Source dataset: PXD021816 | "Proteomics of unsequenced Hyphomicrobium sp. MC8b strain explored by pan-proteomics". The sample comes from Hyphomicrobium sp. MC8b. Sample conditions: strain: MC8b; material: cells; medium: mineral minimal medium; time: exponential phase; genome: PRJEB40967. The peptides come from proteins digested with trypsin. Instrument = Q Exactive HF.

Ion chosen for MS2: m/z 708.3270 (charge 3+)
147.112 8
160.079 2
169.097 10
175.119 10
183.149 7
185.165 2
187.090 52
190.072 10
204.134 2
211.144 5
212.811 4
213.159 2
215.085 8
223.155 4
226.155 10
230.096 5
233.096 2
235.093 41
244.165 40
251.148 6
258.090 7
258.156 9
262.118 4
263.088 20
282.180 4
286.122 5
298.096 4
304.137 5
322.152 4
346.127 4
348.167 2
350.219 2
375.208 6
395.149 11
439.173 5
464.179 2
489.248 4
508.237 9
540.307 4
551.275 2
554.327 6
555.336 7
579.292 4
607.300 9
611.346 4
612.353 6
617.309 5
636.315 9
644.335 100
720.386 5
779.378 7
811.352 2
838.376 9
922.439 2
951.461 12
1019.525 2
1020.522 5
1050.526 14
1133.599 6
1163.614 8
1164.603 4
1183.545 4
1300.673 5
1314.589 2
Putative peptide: MMMTAPC(+57.02)HLVISDFNMPK
Match probability: 0.99
Lower-ranked matches: none found
Modified residues: carbamidomethylation on C7
Error: +2.3 ppm
Matched intensity: 40%
Cleavages seen: 12 of 17
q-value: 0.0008
From protein: Response regulator receiver protein (HYPDE_38498, N0B6X4)
Measured neutral mass: 2121.959 Da
Explained peaks: 235.093 [a2+], 244.165 [y2+], 263.088 [b2+], 1050.526 [y9+], 951.461 [y8+], 395.149 [internal PC(+57.02)H], 226.155 [y2-H2O+], 838.376 [y7+], 607.300 [internal PC(+57.02)HLV], 636.315 [y5+], 508.237 [internal PC(+57.02)HL], 1163.614 [y10+], 147.112 [y1+], 779.378 [y13++], 375.208 [y3+], 1300.673 [y11+], 720.386 [internal PC(+57.02)HLVI], 489.248 [y4+], 464.179 [internal SDFN], 350.219 [internal HLV]